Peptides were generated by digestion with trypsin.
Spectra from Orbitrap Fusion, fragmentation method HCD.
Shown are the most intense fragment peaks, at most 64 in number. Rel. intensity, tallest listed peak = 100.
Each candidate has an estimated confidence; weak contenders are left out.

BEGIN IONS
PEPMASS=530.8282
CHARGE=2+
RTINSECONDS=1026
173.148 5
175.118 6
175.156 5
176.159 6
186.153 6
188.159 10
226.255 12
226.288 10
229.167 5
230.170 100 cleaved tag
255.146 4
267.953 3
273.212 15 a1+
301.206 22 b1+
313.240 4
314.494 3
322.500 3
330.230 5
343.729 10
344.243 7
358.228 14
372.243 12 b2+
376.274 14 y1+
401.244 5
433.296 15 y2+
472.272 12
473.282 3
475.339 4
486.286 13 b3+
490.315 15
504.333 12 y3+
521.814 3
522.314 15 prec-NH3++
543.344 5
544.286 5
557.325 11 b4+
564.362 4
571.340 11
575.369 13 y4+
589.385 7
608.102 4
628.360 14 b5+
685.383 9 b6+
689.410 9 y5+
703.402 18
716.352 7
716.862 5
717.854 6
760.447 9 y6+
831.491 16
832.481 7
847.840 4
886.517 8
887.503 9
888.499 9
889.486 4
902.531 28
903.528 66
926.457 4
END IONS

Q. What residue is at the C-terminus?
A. Lysine (K)

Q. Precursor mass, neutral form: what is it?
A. The value is 1059.642 Da, the product of (m/z − 1.00728) and 2.

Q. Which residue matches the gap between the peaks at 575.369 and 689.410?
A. Taking the difference yields 114.041, in agreement with asparagine (N), residue mass 114.043.

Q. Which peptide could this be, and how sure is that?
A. (+229.16)-AANAAGK(+229.16) [99%]